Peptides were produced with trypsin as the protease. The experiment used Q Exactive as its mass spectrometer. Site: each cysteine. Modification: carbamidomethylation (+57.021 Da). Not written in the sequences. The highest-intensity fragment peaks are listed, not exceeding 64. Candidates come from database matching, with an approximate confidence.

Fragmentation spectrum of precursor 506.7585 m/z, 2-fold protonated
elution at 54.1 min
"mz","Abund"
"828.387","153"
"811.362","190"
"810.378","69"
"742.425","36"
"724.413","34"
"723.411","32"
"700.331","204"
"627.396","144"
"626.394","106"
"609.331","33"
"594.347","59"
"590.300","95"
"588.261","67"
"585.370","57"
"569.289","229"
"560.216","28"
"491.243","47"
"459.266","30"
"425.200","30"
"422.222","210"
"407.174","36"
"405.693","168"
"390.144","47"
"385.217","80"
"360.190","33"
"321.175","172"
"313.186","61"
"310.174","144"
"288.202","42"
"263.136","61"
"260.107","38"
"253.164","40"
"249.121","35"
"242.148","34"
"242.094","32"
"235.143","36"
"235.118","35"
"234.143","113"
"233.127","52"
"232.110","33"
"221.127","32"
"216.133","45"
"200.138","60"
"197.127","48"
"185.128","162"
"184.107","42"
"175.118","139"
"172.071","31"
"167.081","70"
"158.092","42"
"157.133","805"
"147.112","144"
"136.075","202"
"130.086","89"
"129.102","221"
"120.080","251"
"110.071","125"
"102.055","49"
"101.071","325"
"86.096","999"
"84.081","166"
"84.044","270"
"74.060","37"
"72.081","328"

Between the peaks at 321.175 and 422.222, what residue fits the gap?
The spacing of 101.047 matches threonine (T), whose residue mass is 101.048.

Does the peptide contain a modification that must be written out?
None to report.

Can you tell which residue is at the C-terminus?
The residue is lysine (K).

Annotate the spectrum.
{"y_1 +K": 147.112, "y_2 +S": 234.143, "y_3 +S": 321.175, "y_4 +T": 422.222, "y_5 +F": 569.289, "y_6 +M": 700.331, "y_7 +Q": 828.387, "b_2 +AI": 185.128, "b_3 +Q": 313.186, "y_1-H2O": 129.102, "y_1-NH3": 130.086, "y_2-H2O": 216.133, "y_7-H2O": 810.378, "y_7-NH3": 811.362, "y_7-H2O²⁺": 405.693, "a_2": 157.133, "int(FT-CO)": 221.127, "int(QM-CO)": 232.110, "int(IQ)": 242.148, "int(FT)": 249.121, "int(QM)": 260.107, "int(QMF)": 407.174, "imm. T": 74.060, "imm. Q-NH3": 84.044, "imm. K-NH3": 84.081, "imm. L/I": 86.096, "imm. Q": 101.071, "imm. F": 120.080}

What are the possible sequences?
AIQMFTSSK (prob. 0.99)

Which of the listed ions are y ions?
y1, y2, y3, y4, y5, y6 and y7.

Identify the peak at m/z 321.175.
Ion: y_3. m/z: 321.175. Corresponds to the last 3 residues (SSK), charge 1+.

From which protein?
CALCR (MEDL_32864, A0A8S3SFC9), residues 478 to 486 (not unique: other genes encoding it, 2).